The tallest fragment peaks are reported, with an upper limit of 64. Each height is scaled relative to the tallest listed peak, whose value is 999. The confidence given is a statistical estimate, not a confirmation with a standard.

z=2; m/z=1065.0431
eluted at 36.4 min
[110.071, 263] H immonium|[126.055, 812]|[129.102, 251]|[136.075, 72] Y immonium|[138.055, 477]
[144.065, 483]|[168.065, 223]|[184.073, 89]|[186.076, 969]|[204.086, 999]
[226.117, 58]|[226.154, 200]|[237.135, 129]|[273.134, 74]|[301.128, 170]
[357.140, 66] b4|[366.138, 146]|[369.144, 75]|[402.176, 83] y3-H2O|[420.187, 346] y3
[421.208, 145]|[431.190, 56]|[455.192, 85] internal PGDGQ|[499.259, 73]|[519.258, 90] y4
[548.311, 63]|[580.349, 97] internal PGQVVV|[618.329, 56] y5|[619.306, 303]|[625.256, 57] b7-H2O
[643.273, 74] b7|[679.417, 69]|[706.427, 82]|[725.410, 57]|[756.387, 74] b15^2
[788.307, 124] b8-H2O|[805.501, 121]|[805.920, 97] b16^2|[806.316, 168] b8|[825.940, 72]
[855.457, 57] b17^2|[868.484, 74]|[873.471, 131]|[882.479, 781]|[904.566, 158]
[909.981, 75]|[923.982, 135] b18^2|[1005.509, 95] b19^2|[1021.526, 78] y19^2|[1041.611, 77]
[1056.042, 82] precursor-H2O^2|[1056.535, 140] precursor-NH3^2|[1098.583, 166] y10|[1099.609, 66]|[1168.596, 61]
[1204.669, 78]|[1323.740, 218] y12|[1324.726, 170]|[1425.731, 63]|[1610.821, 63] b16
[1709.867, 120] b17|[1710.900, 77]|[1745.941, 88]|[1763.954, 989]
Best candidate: SPGDGQTYPKPGQVVVVHYT (firm, 99%)
Calculated monoisotopic mass: 2128.0589 Da
Share of listed intensity explained: 24%
Bonds covered: 10 of 19
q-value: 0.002
Order taken from the database: P2-D4, G5-T7, P9-K10, P11-V15

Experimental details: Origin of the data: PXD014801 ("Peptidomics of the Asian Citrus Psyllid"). Sample organism: Diaphorina citri. The peptides were measured without protease digestion. The spectra were recorded on Orbitrap Fusion Lumos.